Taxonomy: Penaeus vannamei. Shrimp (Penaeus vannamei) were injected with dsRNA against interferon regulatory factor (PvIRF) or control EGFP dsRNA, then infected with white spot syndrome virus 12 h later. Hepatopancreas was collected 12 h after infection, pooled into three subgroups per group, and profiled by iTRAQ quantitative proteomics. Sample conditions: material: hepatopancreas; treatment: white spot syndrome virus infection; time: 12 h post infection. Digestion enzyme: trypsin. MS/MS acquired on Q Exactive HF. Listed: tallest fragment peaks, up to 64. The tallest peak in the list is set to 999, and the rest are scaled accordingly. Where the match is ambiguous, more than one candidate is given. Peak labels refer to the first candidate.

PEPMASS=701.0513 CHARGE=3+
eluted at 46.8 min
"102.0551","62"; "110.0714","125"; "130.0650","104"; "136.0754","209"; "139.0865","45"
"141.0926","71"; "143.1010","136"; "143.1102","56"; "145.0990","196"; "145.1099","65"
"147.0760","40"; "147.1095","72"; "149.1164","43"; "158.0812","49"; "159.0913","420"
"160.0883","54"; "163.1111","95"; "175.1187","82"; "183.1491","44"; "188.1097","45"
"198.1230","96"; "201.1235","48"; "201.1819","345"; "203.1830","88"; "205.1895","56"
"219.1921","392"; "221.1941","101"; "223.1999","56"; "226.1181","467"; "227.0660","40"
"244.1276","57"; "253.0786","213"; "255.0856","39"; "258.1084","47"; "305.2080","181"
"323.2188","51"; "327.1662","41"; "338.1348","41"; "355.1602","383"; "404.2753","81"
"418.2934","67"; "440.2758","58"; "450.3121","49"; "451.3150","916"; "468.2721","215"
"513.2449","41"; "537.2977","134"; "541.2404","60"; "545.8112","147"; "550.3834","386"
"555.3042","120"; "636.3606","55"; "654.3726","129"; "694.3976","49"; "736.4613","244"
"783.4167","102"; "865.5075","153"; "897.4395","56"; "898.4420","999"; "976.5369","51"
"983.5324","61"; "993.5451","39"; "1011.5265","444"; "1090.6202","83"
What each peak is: y1+ = 451.3150 | y2+ = 550.3834 | y3+ = 736.4613 | y4+ = 865.5075 | y6+ = 1090.6202 | y6++ = 545.8112 | b1+ = 468.2721 | b2+ = 555.3042 | b3+ = 654.3726 | b4+ = 783.4167 | b5+ = 898.4420 | b6+ = 1011.5265 | y5-NH3+ = 976.5369 | b2-H2O+ = 537.2977 | b3-H2O+ = 636.3606 | a1+ = 440.2758 | a6+ = 983.5324 | int PQ-CO = 198.1230 | int PQ = 226.1181 | int QE = 258.1084 | int PQE = 355.1602 | int PQEW = 541.2404 | imm E = 102.0551 | imm Y = 136.0754 | imm W = 159.0913
Possible peptides:
1. [+304.2054]-YSVEDIPQEWVK[+304.2054] (confident)
Modified residues: an iTRAQ 8-plex tag on the N-terminus and an iTRAQ 8-plex tag on K12
Elemental formula: C83[13C]14H149N21[15N]2O28
Matched intensity: 64%
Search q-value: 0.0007
Protein's organism: Penaeus vannamei
Residues the ladder does not order: P7-Q8